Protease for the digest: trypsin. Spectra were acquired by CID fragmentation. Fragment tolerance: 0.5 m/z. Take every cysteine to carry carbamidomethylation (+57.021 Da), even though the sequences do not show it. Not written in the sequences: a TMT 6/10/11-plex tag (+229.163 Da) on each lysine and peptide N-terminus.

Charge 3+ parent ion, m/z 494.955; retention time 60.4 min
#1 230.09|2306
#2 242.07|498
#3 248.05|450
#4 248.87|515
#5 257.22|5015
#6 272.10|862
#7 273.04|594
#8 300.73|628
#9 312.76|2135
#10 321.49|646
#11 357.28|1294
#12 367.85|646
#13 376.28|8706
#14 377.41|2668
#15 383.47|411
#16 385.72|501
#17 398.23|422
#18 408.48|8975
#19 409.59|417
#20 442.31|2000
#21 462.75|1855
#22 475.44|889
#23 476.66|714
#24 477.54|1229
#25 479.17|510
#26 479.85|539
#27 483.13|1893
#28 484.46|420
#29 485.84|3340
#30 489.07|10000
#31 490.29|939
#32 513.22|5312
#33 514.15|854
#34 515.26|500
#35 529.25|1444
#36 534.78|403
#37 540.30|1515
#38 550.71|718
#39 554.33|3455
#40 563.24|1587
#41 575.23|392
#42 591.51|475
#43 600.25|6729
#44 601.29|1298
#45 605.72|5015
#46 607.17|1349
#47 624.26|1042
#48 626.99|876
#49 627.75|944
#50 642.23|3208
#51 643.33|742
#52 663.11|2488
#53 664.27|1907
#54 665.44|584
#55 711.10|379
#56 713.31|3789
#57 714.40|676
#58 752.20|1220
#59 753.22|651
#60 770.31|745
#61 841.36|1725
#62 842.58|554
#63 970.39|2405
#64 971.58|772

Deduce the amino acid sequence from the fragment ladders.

Precursor: m/z 494.955; charge: 3+; neutral mass: 1481.843 Da.

y-ion ladder, read starting at the C-terminus, from H2O plus a proton (19.018):
y1 376.28: +357.26 = K(+229.16)
y2 513.22: +136.94 = H
y3 642.23: +129.01 = E
y4 770.31: +128.08 = Q
Remaining mass between the last y ion and MH+: 712.54 = a gap (residues unknown)

b series from the N-terminal end, starting value H+ (1.007):
b2 398.23: +397.22 = a gap, perhaps A + P, after taking off the terminal +229.16
b3 529.25: +131.02 = M
b4 600.25: +71.00 = A
b5 713.31: +113.06 = L/I
b6 841.36: +128.05 = Q
b7 970.39: +129.03 = E
Step from the final b ion to the whole peptide (MH+ - H2O): 494.45 = a gap, perhaps H + K(+229.16)

These steps get as far as [gap 397.22]MALQEHK, leaving the gaps open. L stands for leucine or isoleucine, which have the same mass.

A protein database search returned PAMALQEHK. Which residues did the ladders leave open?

[+229.1629]-PA accounts for the 397.22 gap (calc. 397.253).
Whole peptide: calculated 1481.843 Da, measured 1481.843.

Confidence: 99%
Ion assignments: {"257.22": "y2 2+", "300.73": "b4 2+", "357.28": "b5 2+", "376.28": "y1", "377.41": "y1 13C", "385.72": "y4 2+", "398.23": "b2", "442.31": "y5 2+", "477.54": "y6 2+", "485.84": "b7 2+", "489.07": "precursor-H2O 3+", "513.22": "y2", "514.15": "y2 13C", "529.25": "b3", "554.33": "b8 2+", "600.25": "b4", "601.29": "b4 13C", "624.26": "y3-H2O", "642.23": "y3", "643.33": "y3 13C", "713.31": "b5", "714.40": "b5 13C", "770.31": "y4", "841.36": "b6", "970.39": "b7", "971.58": "b7 13C"}